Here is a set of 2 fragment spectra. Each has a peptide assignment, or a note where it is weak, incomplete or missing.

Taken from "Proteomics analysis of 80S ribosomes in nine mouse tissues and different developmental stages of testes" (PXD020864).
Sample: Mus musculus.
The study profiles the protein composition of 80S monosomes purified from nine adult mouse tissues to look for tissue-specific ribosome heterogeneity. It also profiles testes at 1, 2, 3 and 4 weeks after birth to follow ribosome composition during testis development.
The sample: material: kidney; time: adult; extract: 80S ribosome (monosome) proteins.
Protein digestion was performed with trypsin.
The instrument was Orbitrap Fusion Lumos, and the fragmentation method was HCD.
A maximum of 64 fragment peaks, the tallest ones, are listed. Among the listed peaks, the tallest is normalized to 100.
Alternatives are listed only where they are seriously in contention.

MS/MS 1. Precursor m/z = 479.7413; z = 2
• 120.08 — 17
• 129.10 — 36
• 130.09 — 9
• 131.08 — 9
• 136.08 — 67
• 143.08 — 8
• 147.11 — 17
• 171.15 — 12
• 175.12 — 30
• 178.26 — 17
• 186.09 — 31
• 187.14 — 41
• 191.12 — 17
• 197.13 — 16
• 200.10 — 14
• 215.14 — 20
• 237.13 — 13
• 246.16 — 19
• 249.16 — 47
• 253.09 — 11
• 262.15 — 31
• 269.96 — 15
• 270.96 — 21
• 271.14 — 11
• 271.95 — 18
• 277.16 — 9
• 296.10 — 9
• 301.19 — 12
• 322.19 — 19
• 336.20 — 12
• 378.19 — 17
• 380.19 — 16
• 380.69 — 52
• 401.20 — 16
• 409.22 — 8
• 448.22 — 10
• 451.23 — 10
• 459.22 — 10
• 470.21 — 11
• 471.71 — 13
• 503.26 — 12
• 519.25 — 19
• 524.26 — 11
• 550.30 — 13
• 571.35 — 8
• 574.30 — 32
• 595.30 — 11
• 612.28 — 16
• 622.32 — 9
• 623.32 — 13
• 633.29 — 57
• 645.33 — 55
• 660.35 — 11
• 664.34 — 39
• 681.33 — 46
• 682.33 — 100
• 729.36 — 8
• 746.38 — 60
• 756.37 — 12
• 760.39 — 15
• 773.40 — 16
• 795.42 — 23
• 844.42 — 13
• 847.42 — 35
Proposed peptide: [Carbamyl]-AAQAAQEAR [0.75]
Observed mass: 957.468 Da
Assigned peaks:
175.12: y1
246.16: y2
503.26: y4
574.30: y5
645.33: y6
773.40: y7
844.42: y8
186.09: b2
756.37: y7-NH3
378.19: y7-H2O^2

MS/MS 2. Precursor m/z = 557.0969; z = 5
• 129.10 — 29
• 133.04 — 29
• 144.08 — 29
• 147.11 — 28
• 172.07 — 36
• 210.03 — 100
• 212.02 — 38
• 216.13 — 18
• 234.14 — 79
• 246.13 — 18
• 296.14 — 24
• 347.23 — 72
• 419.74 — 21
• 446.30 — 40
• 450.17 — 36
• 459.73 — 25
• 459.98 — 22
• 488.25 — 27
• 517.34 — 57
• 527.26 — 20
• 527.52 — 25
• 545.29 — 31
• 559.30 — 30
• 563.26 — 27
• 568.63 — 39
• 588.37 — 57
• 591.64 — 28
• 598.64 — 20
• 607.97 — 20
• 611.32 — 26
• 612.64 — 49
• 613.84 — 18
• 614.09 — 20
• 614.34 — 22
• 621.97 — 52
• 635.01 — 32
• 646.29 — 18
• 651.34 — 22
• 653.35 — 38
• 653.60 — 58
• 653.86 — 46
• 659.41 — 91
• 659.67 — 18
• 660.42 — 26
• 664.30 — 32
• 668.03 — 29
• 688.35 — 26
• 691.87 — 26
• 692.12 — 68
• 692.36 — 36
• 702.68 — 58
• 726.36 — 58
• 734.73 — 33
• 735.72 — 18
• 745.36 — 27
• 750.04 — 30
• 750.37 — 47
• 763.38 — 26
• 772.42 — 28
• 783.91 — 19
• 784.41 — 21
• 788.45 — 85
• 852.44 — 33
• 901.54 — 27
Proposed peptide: [Carbamyl]-QGTHITVVAHSRPVGHC[Carbamidomethyl]LEAAAVLSK [0.30]
Observed mass: 2780.448 Da
Assigned peaks:
147.11: y1
234.14: y2
347.23: y3
446.30: y4
517.34: y5
588.37: y6
659.41: y7
788.45: y8
901.54: y9
611.32: y17^3
635.01: y18^3
668.03: y19^3
734.73: y21^3
772.42: y22^3
172.07: b1
129.10: y1-H2O
216.13: y2-H2O
450.17: b4-NH3
563.26: b5-NH3
664.30: b6-NH3
763.38: b7-NH3
783.91: b15-NH3^2
852.44: b16-NH3^2
144.08: a1
296.14: internal-GTH
133.04: C(cam) immonium
784.41: b15-NH3^2 M+1